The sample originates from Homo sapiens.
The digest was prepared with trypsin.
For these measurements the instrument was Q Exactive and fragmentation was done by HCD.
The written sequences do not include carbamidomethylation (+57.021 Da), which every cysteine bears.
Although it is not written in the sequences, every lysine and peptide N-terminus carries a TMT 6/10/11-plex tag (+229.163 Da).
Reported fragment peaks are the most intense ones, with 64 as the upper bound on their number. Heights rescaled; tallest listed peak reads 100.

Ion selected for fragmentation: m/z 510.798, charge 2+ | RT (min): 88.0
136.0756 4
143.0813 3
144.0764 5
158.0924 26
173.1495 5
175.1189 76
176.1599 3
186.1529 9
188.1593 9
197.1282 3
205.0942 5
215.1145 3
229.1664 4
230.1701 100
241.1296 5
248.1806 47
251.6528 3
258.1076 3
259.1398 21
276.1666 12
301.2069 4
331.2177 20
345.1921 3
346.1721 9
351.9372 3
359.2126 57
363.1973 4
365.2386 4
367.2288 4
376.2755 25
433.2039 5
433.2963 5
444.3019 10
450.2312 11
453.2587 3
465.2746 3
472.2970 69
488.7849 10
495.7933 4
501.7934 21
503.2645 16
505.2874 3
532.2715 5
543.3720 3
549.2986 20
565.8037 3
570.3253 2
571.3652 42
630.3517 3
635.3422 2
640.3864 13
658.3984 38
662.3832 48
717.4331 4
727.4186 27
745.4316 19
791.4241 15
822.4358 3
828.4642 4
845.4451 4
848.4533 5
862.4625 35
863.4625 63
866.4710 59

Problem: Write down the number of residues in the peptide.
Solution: A total of 7 residues.

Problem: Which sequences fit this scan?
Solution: EIVSSTR
How sure: 0.99
Competing matches: -

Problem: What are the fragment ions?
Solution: y1 +R 175.1189 | y2 +T 276.1666 | y3 +S 363.1973 | y4 +S 450.2312 | y5 +V 549.2986 | y6 +I 662.3832 | b1 +E 359.2126 | b2 +I 472.2970 | b3 +V 571.3652 | b4 +S 658.3984 | b5 +S 745.4316 | y1-NH3 158.0924 | y2-NH3 259.1398 | y3-H2O 345.1921 | y3-NH3 346.1721 | y4-NH3 433.2039 | y5-NH3 532.2715 | b4-H2O 640.3864 | b5-H2O 727.4186 | b6-H2O 828.4642 | a1 331.2177 | a2 444.3019 | a3 543.3720 | a5 717.4331 | parent-H2O 2+ 501.7934 | intact tag 230.1701

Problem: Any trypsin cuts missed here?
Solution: There are none.